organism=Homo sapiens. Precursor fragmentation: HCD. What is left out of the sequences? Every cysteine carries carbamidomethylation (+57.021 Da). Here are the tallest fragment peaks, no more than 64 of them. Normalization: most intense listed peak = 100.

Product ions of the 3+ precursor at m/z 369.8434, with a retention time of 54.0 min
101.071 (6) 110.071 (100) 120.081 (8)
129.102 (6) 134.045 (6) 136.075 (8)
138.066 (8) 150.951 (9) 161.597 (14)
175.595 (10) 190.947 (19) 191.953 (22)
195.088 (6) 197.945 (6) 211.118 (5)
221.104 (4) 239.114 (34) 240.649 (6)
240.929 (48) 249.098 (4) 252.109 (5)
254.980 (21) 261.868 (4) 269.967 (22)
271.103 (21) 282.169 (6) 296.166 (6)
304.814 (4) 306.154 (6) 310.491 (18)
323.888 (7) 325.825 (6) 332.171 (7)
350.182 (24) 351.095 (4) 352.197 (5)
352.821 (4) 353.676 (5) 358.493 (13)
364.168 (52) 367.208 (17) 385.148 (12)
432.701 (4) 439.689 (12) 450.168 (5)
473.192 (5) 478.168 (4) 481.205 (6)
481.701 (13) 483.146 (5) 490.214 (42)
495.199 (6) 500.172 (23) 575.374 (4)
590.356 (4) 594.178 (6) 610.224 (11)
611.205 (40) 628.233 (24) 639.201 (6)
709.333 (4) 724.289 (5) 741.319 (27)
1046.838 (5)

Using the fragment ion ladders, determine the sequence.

The 3+ precursor ion, m/z 369.8434, has neutral mass 1106.508 Da.

Take water plus a proton (19.018) as the start and read the y series from the C-terminus:
y1 134.045: +115.027 = D
y2 271.103: +137.058 = H
y3 385.148: +114.045 = N
y4 500.172: +115.024 = D
y5 628.233: +128.061 = Q
y6 741.319: +113.086 = L/I
What is left from the last y ion to MH+: 366.20 = an unread stretch

Sequence with mass gaps: <366.20>LQDNHD. Leu and Ile weigh the same, so both are written L.

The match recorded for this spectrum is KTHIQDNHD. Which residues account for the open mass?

366.20 = KTH (calculated 366.202)
Calculated mass 1106.510 Da; observed 1106.508 Da.

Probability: 99%
Peak labels: 134.045: y1, 271.103: y2, 385.148: y3, 500.172: y4, 628.233: y5, 741.319: y6, 439.689: y7++, 490.214: y8++, 367.208: b3, 240.649: b4++, 483.146: y4-NH3, 610.224: y5-H2O, 611.205: y5-NH3, 724.289: y6-NH3, 481.205: y8-H2O++, 481.701: y8-NH3++, 350.182: b3-NH3, 175.595: b3-NH3++, 296.166: b5-NH3++, 353.676: b6-NH3++, 364.168: precursor-NH3+++, 211.118: internal TH-CO, 221.104: internal TH-H2O, 239.114: internal TH, 252.109: internal NH, 352.197: internal THI, 101.071: Q immonium, 110.071: H immonium